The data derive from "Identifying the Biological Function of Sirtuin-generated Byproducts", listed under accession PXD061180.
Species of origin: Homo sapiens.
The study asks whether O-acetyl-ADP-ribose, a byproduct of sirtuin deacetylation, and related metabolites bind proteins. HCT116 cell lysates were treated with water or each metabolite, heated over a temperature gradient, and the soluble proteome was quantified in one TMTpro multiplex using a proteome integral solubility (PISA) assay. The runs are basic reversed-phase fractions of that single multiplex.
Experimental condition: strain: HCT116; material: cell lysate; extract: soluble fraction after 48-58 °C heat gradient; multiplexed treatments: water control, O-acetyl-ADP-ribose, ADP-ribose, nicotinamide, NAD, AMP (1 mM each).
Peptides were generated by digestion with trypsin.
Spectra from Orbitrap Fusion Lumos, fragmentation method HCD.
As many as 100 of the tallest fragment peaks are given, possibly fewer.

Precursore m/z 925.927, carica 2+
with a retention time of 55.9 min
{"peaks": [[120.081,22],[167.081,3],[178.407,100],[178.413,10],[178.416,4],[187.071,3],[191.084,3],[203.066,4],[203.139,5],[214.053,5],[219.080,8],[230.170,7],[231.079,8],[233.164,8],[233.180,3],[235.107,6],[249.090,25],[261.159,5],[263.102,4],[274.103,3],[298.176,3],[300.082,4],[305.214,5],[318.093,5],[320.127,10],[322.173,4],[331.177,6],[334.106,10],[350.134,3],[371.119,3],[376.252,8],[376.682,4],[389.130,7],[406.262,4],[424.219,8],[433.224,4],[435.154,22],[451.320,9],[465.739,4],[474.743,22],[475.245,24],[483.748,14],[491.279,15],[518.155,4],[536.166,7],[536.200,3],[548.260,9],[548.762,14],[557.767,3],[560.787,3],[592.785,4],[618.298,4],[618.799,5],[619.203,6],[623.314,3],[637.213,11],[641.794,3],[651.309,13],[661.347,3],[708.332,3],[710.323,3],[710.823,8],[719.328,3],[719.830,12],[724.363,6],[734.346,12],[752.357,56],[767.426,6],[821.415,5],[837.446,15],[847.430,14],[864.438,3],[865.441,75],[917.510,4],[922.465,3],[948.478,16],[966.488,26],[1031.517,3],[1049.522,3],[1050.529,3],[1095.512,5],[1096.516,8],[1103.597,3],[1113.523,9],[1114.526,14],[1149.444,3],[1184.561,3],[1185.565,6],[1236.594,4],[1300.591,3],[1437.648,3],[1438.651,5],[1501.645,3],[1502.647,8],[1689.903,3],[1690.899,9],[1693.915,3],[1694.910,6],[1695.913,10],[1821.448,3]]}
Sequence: (tmtpro)-ADC(cam)TITM(ox)ADSDFLA - very high, 99%
PTMs: a TMTpro tag on the N-terminus, carbamidomethylation on C3 and oxidation on M7
Formula: C71[13C]7H124N16[15N]2O29S2
Intensity explained: 42%
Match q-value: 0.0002
Protein's organism: Homo sapiens
Precursor neutral mass: 1849.839 Da
Order not shown by the fragments: D9-D11, L13-A14
Matched peaks:
| m/z | ion |
|---|---|
| 865.441 | b5 |
| 752.357 | b4 |
| 966.488 | b6 |
| 120.081 | F immonium |
| 435.154 | internal TM(ox)AD |
| 948.478 | b6-H2O |
| 837.446 | a5 |
| 491.279 | b2 |
| 847.430 | b5-H2O |
| 651.309 | b3 |
| 734.346 | b4-H2O |
| 334.106 | internal M(ox)AD |
| 320.127 | internal TM(ox)A |
| 1113.523 | b7 |
| 376.252 | b1 |
| 389.130 | internal ADSD |
| 724.363 | a4 |
| 203.139 | y2 |
| 1095.512 | b7-H2O |
| 318.093 | internal DSD |
| 305.214 | tag ion |
| 300.082 | internal DSD-H2O |
| 1050.529 | b7-CH4SO isotope |
| 623.314 | a3 |
| 350.134 | internal SDF |
| 1184.561 | b8 |
| 1501.645 | b11 |
| 1049.522 | b7-CH4SO |
| 1437.648 | b11-CH4SO |
| 274.103 | internal ADS |